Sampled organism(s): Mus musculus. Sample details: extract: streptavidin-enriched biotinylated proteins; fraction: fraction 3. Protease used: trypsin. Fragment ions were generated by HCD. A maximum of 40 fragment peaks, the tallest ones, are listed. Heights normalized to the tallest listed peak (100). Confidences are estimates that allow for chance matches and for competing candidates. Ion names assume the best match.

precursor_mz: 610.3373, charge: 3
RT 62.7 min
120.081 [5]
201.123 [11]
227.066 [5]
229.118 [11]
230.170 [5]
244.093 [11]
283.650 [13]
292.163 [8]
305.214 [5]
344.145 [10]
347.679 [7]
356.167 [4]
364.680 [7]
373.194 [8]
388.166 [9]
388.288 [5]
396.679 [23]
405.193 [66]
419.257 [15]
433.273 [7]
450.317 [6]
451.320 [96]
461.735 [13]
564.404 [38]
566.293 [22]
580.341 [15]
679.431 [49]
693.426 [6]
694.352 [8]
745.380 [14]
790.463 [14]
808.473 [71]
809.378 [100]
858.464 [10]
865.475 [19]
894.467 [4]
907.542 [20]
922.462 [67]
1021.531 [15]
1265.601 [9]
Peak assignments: 201.123: DL-CO internal, 229.118: DL internal, 244.093: QD internal, 305.214: cleaved tag, 344.145: VED internal, 419.257: b1, 451.320: y1, 564.404: y2, 566.293: b2, 679.431: y3, 694.352: b3, 745.380: b4-CH4SO, 790.463: y4-H2O, 808.473: y4, 809.378: b4, 858.464: b5-CH4SO, 894.467: a5, 907.542: y5, 922.462: b5, 1021.531: b6, 1265.601: b8
Top hit: (+304.21)-NM(+15.99)QDLVEDLK(+304.21)
Match probability: 99%
Molecular formula: C66[13C]14H135N15[15N]4O26S; Theoretical neutral mass: 1827.9897 Da; Precursor error: +0.2 ppm; Share of listed intensity explained: 72%; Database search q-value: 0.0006; Protein: Keratin, type II cytoskeletal 6B (KRT6B, P04259); Protein positions: 241-250; Species: Homo sapiens; Order taken from the database: none